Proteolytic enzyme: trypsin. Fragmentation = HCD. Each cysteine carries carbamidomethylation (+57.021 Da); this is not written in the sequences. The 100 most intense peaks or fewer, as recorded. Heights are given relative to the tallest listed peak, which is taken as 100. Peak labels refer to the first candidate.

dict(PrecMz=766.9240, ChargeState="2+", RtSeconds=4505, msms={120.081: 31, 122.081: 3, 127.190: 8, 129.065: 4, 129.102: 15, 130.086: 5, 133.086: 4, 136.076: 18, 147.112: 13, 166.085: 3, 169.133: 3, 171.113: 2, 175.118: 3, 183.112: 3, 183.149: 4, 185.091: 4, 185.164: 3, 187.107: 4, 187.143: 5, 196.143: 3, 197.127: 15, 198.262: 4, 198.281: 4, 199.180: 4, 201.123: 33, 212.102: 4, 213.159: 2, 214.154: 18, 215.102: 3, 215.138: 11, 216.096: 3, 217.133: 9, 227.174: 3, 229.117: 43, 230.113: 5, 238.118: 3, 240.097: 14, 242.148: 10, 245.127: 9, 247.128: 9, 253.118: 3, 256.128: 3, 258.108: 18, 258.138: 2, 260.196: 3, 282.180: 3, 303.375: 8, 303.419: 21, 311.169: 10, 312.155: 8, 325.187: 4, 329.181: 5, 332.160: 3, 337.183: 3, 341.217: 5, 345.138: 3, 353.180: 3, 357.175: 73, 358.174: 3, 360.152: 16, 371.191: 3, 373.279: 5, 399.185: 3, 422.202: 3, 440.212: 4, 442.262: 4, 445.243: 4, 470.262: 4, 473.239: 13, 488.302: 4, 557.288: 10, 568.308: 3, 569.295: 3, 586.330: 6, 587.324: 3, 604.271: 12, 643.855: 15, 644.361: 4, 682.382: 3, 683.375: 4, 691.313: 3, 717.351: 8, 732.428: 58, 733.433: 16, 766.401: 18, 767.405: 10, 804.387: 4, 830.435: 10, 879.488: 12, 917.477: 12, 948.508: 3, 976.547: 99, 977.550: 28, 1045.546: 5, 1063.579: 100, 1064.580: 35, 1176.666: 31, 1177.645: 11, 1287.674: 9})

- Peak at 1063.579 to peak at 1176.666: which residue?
  The peaks are 113.087 apart, matching leucine or isoleucine (L/I) with residue mass 113.084.

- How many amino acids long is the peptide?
  The peptide is 13 residues long.

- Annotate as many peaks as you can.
  m/z 147.112: y1 +K
m/z 260.196: y2 +I
m/z 373.279: y3 +L
m/z 488.302: y4 +D
m/z 732.428: y6 +PF
m/z 879.488: y7 +F
m/z 976.547: y8 +P
m/z 1063.579: y9 +S
m/z 1176.666: y10 +I
m/z 229.117: b2 +VE
m/z 357.175: b3 +Q
m/z 470.262: b4 +I
m/z 557.288: b5 +S
m/z 129.102: y1-H2O
m/z 130.086: y1-NH3
m/z 643.855: y11-H2O++
m/z 201.123: a2
m/z 329.181: a3
m/z 442.262: a4
m/z 185.091: int(SP)
m/z 199.180: int(LI-CO)
m/z 214.154: int(QI-CO)
m/z 217.133: int(PF-CO)
m/z 227.174: int(LI)
m/z 230.113: int(EQ-CO)
m/z 240.097: int(EQ-H2O)
m/z 242.148: int(QI)
m/z 245.127: int(PF)
m/z 258.108: int(EQ)
m/z 332.160: int(SPF)
m/z 353.180: int(EQI-H2O)
m/z 360.152: int(PFD)
m/z 371.191: int(EQI)
m/z 445.243: int(ISPF)
m/z 473.239: int(PFDL)
m/z 604.271: int(PFPFD)
m/z 120.081: imm(F)
m/z 644.361: y11-H2O++ 13C
m/z 733.433: y6 13C
m/z 977.550: y8 13C
m/z 1064.580: y9 13C

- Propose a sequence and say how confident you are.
  VEQISPFPFDLIK
Posterior probability: 0.99